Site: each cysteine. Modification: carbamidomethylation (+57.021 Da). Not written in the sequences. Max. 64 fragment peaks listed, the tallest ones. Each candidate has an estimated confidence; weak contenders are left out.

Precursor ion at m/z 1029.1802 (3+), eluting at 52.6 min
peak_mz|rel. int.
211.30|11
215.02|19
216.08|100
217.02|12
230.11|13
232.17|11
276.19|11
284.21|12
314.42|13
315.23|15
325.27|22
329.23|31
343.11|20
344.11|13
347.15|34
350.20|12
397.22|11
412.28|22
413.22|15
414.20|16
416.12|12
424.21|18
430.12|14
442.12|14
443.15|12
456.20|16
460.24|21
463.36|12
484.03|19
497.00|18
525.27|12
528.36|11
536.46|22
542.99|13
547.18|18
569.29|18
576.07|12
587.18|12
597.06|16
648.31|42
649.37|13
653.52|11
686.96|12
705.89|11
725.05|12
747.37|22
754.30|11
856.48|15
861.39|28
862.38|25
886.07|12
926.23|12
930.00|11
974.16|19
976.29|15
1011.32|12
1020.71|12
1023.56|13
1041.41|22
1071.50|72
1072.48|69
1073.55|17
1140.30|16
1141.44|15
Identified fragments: 276.19 (y2 +EK); 347.15 (y3 +A); 460.24 (y4 +I); 547.18 (y5 +S); 648.31 (y6 +T); 747.37 (y7 +V); 861.39 (y8 +N); 1071.50 (y10 +PI); 536.46 (y10++); 216.08 (b2 +SQ); 329.23 (b3 +L); 430.12 (b4 +T); 1041.41 (b9); 649.37 (y6 iso1)
Suggested sequence: SQLTMTEIHVLSCVGDNEPINVTSIAEK (99%)
Mods: only the fixed ones; Elemental formula: C130H217N35O47S2; Mass error: +2.6 ppm; Explained intensity: 37%; Bonds covered: 12 of 27; Protein match: Uncharacterized HTH-type transcriptional regulator YhjH (yhjH, Q796S4); Protein positions: 47-74; Neutral mass: 3084.519 Da

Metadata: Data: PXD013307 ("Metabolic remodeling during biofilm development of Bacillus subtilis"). The sample under study is from Bacillus subtilis subsp. subtilis NCIB 3610 = ATCC 6051 = DSM 10. Conditions of this sample: strain: NCIB 3610; material: pellicle biofilm cells; time: 28 h. Protease for the digest: trypsin. The spectra were recorded with HCD fragmentation. MS2 resolution: low (0.5 m/z tolerance).